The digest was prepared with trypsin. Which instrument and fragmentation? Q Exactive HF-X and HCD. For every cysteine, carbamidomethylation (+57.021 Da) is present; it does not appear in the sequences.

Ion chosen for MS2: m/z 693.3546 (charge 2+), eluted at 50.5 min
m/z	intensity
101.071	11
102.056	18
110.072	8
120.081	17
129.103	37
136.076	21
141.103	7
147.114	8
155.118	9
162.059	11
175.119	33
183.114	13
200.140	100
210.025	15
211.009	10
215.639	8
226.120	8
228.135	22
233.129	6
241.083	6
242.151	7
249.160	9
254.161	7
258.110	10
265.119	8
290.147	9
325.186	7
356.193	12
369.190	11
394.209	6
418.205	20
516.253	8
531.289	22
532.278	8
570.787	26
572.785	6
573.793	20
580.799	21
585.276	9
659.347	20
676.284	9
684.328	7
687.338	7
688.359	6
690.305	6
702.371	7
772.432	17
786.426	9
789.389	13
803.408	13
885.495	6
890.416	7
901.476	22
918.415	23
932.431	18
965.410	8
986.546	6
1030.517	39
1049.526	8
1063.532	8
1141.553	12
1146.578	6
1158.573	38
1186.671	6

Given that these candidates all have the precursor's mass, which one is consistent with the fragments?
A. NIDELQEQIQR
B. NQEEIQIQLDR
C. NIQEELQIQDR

C, sequence NIQEELQIQDR. Match counts for b and y ions: 3 for A, 4 for B and 11 for C.

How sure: secure
Peak labels: Imm-Q = 101.07, Imm-E = 102.06, y1 = 175.12, a2 = 200.14, b2 = 228.14, int IQ = 242.15, int QE = 258.11, y2 = 290.15, b3 = 356.19, y3 = 418.21, y4 = 531.29, y9-H2O++ = 570.79, y5 = 659.35, y6 = 772.43, y7 = 901.48, y8 = 1030.52, y9-NH3 = 1141.55, y9 = 1158.57